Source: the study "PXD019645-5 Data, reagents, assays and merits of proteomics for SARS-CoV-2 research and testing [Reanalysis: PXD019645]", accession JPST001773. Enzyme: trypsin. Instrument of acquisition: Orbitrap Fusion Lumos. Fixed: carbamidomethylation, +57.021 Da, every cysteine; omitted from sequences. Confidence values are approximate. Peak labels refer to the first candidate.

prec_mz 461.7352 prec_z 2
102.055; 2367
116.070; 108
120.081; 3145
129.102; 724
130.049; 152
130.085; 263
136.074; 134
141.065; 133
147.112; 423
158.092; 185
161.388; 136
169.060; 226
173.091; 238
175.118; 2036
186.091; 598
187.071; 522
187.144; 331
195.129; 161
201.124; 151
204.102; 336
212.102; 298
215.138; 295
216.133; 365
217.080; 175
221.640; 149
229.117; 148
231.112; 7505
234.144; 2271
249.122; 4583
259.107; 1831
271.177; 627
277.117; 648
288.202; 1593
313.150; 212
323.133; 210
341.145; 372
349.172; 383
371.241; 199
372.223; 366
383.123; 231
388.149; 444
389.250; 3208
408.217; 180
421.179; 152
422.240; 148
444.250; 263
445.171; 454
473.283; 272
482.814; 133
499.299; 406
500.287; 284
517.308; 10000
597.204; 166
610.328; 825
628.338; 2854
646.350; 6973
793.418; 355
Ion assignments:
102.055  a1
120.081  imm F
158.092  y1-NH3
169.060  int EG-H2O
173.091  int AT
175.118  y1
187.071  int EG
187.144  int TL-CO
215.138  int TL
221.640  y4-H2O²⁺
249.122  a2
259.107  b2-H2O
271.177  y2-NH3
277.117  b2
288.202  y2
371.241  y3-H2O
372.223  y3-NH3
388.149  b3-H2O
389.250  y3
445.171  b4-H2O
499.299  y5-H2O
517.308  y5
628.338  y6-H2O
646.350  y6
793.418  y7
Top candidate: EFEGATLR (prob. 99%)
Elemental formula: C40H63N11O14 | Calculated monoisotopic mass: 921.4556 Da | Mass error: +0.3 ppm | Matched intensity: 71% | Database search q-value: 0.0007 | Order not fixed by the main ion series: G4-A5